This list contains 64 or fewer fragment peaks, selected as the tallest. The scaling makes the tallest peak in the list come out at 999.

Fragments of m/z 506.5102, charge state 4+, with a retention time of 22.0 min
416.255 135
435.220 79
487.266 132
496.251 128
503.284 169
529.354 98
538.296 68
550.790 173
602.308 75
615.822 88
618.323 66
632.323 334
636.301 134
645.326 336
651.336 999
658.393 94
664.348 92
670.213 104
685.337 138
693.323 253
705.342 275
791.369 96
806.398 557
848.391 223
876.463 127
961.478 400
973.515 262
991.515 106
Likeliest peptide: AGDQIRDYIK[Carbamidomethyl]TSDSPTAK
P(correct): 0.35
Assignments:
416.255 y4
503.284 y5 +S
618.323 y6 +D
705.342 y7 +S
806.398 y8 +T
991.515 y9 +K[Carbamidomethyl]
496.251 y9²⁺
632.323 y16³⁺
651.336 y17³⁺ +G
973.515 y9-H2O

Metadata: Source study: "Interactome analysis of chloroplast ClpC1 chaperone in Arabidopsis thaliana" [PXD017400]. In terms of species, the sample is from Arabidopsis thaliana. The proteins were cleaved with trypsin. The data come from Q Exactive.